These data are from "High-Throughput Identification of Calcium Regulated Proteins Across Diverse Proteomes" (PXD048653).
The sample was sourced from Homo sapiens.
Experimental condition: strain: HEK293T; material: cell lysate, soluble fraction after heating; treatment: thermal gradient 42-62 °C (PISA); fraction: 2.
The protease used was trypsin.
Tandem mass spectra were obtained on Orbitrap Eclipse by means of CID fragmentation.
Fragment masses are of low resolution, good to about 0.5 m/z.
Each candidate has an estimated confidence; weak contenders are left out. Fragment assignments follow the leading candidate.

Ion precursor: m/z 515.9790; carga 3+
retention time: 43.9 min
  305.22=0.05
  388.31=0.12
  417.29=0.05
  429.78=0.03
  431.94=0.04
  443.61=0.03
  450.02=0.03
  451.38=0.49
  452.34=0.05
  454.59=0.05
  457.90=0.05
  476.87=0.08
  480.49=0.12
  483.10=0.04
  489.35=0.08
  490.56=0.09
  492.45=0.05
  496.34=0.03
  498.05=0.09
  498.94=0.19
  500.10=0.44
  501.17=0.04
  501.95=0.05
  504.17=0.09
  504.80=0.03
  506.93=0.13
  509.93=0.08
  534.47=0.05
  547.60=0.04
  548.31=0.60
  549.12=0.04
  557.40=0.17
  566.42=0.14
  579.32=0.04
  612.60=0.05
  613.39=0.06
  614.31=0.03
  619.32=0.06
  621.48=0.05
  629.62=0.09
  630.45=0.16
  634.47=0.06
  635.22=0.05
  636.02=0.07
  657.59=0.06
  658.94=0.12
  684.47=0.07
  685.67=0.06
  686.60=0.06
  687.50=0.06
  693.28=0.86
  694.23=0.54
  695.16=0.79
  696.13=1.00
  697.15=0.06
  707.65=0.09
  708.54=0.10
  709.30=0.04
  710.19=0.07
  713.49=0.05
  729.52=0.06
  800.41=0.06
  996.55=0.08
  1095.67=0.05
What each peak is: b7(2+) (548.31); y1 (451.38); y2 (566.42); b2 (489.35); y4 (800.41); y3 (713.49); b5(2+) (417.29); b7 (1095.67); y1 iso1 (452.34)
Shortlist:
- [TMTpro]-LARTSFDK[TMTpro], fair